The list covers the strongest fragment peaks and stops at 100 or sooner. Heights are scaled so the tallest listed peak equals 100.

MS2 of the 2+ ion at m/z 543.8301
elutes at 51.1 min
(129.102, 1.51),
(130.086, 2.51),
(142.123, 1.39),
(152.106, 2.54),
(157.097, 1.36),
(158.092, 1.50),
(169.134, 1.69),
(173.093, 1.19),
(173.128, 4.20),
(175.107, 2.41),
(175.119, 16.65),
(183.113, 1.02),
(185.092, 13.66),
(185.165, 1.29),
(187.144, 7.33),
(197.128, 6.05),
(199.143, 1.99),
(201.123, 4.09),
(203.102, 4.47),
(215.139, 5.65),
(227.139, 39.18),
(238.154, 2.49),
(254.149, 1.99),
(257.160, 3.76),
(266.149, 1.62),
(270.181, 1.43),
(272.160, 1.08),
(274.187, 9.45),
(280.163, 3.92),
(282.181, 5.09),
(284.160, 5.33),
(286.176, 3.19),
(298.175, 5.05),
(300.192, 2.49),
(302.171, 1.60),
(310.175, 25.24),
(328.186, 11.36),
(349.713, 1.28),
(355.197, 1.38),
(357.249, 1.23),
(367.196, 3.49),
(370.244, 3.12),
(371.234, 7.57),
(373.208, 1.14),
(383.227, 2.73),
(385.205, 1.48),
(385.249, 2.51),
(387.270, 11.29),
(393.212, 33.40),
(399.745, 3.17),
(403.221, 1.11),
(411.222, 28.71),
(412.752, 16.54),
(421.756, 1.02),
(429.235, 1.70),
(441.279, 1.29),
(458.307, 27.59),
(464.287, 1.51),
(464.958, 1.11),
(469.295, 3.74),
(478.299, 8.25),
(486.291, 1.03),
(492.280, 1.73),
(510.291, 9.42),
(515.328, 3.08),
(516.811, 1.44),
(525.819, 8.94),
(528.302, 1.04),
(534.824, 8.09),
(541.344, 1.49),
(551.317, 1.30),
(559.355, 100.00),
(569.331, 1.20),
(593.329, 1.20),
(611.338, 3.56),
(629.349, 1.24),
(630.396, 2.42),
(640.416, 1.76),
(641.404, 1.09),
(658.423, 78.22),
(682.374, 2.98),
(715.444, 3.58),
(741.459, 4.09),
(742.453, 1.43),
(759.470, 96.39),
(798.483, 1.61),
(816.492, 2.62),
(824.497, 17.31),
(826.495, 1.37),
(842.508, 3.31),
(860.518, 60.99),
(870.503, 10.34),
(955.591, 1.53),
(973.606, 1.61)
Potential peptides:
1) (+42.01)-ALTTVTALVR	near certain
Chemical formula: C48H87N13O15; Monoisotopic mass: 1085.6445 Da; Precursor mass error: +1.1 ppm; Intensity explained: 79%; From protein: Sphingomyelin phosphodiesterase (SMPD1, P17405); Residues: 297-306; Protein's organism: Homo sapiens; Order not shown by the fragments: none
Fragment ions: 158.092 y1-17 | 173.093 int(TA) | 173.128 int(TV-28) | 175.107 int(TT-28) | 175.119 y1 | 183.113 int(TV-18) | 185.092 int(TT-18) | 187.144 int(LT-28) | 197.128 int(LT-18) | 199.143 a2 | 201.123 int(TV) | 203.102 int(TT) | 215.139 int(LT) | 227.139 b2 | 254.149 int(VTA-18) | 257.160 y2-17 | 272.160 int(VTA) | 274.187 y2 | 284.160 int(TTV-18) | 286.176 int(TAL) | 300.192 a3 | 302.171 int(TTV) | 310.175 b3-18 | 328.186 b3 | 370.244 y3-17 | 371.234 y7-18^2+ | 373.208 int(TVTA) | 387.270 y3 | 403.221 int(TTVT) | 411.222 b4-18 | 421.756 y8-18^2+ | 429.235 b4 | 441.279 y4-17 | 458.307 y4 | 478.299 y9-18^2+ | 510.291 b5-18 | 528.302 b5 | 534.824 p-18^2+ | 541.344 y5-18 | 559.355 y5 | 611.338 b6-18 | 629.349 b6 | 640.416 y6-18 | 658.423 y6 | 682.374 b7-18 | 741.459 y7-18 | 759.470 y7 | 842.508 y8-18 | 860.518 y8 | 955.591 y9-18 | 973.606 y9

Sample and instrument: The sample derives from Homo sapiens. Enzyme used for proteolysis: trypsin. Fragmentation by HCD.